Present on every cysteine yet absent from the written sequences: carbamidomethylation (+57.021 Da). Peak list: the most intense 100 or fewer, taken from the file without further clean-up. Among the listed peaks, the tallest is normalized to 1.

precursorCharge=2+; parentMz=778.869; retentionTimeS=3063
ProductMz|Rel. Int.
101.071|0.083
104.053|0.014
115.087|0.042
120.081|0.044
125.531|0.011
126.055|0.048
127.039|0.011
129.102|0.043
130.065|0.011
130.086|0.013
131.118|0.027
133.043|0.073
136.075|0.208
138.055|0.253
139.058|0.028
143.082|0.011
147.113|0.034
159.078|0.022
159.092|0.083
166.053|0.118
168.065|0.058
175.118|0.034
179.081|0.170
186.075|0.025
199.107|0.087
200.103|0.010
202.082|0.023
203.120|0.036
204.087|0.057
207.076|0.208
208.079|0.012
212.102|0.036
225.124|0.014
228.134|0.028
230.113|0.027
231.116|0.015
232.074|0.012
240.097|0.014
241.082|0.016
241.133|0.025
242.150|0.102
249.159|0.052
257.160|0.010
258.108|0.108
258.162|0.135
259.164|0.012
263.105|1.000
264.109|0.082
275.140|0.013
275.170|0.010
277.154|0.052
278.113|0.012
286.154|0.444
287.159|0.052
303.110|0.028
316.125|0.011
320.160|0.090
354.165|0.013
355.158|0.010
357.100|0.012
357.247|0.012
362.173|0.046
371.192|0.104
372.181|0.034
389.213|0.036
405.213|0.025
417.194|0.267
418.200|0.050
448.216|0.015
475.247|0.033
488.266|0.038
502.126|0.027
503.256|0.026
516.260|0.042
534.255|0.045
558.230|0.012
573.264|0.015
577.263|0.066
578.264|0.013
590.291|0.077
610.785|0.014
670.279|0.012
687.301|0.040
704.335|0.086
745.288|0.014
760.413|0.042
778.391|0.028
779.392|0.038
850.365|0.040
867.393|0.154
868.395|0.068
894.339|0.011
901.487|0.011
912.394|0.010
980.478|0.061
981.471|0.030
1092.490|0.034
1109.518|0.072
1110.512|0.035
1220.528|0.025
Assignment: (carb)-YLQEIYNSNNQK
Posterior probability: 0.90
Chemical formula: C67H101N19O24 | Calculated monoisotopic mass: 1555.7267 Da | Matched intensity: 30% | Backbone bonds with an ion: 11 of 11 | Protein: Fibrinogen gamma chain (FGG, P02679) | Taxon: Homo sapiens | Precursor neutral mass: 1555.723 Da
Identified fragments: 101.07: immonium Q | 129.10: y1-H2O | 130.09: y1-NH3 | 136.08: immonium Y | 147.11: y1 | 179.08: a1 | 207.08: b1 | 208.08: b1 iso1 | 257.16: y2-H2O | 275.17: y2 | 316.13: int(NSN) | 320.16: b2 | 371.19: int(LQE) | 389.21: y3 | 448.22: b3 | 503.26: y4 | 534.26: int(QEIY) | 573.26: y5-NH3 | 577.26: b4 | 578.26: b4 iso1 | 590.29: y5 | 610.79: y10-NH3(2+) | 687.30: y6-NH3 | 704.34: y6 | 850.37: y7-NH3 | 867.39: y7 | 868.40: y7 iso1 | 980.48: y8 | 1092.49: y9-NH3 | 1109.52: y9

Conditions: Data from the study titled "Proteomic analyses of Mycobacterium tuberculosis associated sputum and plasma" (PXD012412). Species listed for the study: Mycobacterium tuberculosis and Homo sapiens. Sample conditions: material: blood plasma; extract: FASP tryptic digest. Proteolysis: trypsin. Spectra were acquired by HCD fragmentation; the instrument was Q Exactive.